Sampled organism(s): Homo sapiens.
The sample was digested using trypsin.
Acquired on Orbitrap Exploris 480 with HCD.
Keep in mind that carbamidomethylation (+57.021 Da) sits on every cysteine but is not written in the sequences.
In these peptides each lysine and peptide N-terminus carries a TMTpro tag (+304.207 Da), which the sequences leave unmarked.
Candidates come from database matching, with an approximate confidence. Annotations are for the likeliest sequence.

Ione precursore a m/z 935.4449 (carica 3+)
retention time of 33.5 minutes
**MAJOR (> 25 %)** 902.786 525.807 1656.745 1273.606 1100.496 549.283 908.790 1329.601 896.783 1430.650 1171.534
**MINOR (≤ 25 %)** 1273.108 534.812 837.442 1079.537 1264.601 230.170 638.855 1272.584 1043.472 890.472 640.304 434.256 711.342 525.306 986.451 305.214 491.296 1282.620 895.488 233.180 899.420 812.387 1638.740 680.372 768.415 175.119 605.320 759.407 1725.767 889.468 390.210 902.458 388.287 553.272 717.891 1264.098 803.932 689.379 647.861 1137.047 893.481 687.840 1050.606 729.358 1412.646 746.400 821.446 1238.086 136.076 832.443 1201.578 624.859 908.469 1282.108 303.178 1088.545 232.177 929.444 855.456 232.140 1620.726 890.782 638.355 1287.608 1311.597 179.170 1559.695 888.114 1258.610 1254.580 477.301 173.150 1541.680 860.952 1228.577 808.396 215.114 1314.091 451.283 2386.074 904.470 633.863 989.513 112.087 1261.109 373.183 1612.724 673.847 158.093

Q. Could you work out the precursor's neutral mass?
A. Result 2803.313 Da; calc: (m/z − 1.00728) × 3.

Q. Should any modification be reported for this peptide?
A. Yes, specifically phosphorylation on S4.

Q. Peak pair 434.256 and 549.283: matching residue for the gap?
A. Between the peaks lies a gap of 115.027, matching aspartate (D), for which the residue mass is 115.027.

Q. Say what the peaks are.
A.
ion	m/z
y1 +R	175.119
y2 +G	232.140
y3 +A	303.178
y4 +S	390.210
y5 +Y	553.272
y6 +S	640.304
y7 +A	711.342
y8 +T	812.387
y9 +S	899.420
y10 +S	986.451
y11 +G	1043.472
y12 +G	1100.496
y13 +A	1171.534
y14 +T	1272.584
y15 +G	1329.601
y16 +T	1430.650
y17 +E	1559.695
y18 +P	1656.745
b1 +E	434.256
b2 +D	549.283
b3(2+) +K	491.296
b6(2+) +S[+79.9663]PE	687.840
y1-NH3	158.093
y2-NH3	215.114
y4-NH3	373.183
y14-H2O	1254.580
y15-H2O	1311.597
y16-H2O	1412.646
y17-H2O	1541.680
y18-H2O	1638.740
y19-H3PO4	1725.767
y20-H3PO4(2+)	1079.537
y21-H3PO4(2+)	1137.047
b4-H3PO4	1050.606
b4-H3PO4(2+)	525.807
b6-H3PO4(2+)	638.855
b7-H3PO4(2+)	689.379
b7-H2O(2+)	729.358
b8-H3PO4(2+)	717.891
b9-H3PO4(2+)	768.415
b9-H2O(2+)	808.396
b10-H3PO4(2+)	803.932
b11-H3PO4(2+)	832.443
b12-H3PO4(2+)	860.952
b13-H3PO4(2+)	904.470
p-H3PO4(3+)	902.786
p-H2O(3+)	929.444
imm R-NH3	112.087
imm Y	136.076
cleaved tag	305.214

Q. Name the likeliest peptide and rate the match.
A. EDKS[+79.9663]PETGTAGGSSTASYSAGR
How sure: near certain

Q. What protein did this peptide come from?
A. Biorientation of chromosomes in cell division protein 1-like 1 (BOD1L1, Q8NFC6), residues 2472 to 2493.